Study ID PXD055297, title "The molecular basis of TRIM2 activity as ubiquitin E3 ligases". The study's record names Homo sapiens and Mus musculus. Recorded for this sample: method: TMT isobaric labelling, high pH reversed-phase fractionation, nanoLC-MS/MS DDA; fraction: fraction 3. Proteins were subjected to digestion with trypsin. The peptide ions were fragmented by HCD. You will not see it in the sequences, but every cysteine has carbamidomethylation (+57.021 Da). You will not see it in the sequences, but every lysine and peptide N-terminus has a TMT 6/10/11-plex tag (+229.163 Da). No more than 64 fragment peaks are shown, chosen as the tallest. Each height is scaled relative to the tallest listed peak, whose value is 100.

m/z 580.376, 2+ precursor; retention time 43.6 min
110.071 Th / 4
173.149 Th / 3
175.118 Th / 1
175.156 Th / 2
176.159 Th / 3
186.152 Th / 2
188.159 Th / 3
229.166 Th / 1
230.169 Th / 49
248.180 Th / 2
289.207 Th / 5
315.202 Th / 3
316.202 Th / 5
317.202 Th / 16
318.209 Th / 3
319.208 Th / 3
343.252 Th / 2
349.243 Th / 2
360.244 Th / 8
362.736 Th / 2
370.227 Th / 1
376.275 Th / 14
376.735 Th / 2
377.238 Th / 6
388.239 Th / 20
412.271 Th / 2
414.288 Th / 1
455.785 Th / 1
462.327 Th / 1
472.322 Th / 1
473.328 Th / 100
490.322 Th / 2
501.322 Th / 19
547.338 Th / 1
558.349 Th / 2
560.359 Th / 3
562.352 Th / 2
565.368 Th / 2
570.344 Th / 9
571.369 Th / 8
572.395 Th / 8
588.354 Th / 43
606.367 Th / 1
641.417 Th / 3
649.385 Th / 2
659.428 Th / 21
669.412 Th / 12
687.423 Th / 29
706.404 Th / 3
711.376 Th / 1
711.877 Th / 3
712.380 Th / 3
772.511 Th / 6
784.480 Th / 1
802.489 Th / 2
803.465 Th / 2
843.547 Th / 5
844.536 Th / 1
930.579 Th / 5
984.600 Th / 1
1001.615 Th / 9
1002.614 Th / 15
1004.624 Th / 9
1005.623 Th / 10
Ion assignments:
y1: 376.275
y2: 473.328
y3: 572.395
y4: 659.428
y5: 772.511
y6: 843.547
b1: 317.202
b2: 388.239
b3: 501.322
b4: 588.354
b5: 687.423
b6: 784.480
y4-H2O: 641.417
b2-H2O: 370.227
b4-H2O: 570.344
b5-H2O: 669.412
a1: 289.207
a2: 360.244
a4: 560.359
p-H2O++: 571.369
whole tag: 230.169
Interpretation: SALSVPK
Posterior probability: 0.99
Modified residues: only the fixed ones; Formula: C47[13C]8H96N10[15N]2O14; Calculated monoisotopic mass: 1158.7378 Da; Matched intensity: 74%; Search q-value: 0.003; Taxon: Mus musculus; Precursor neutral mass: 1158.737 Da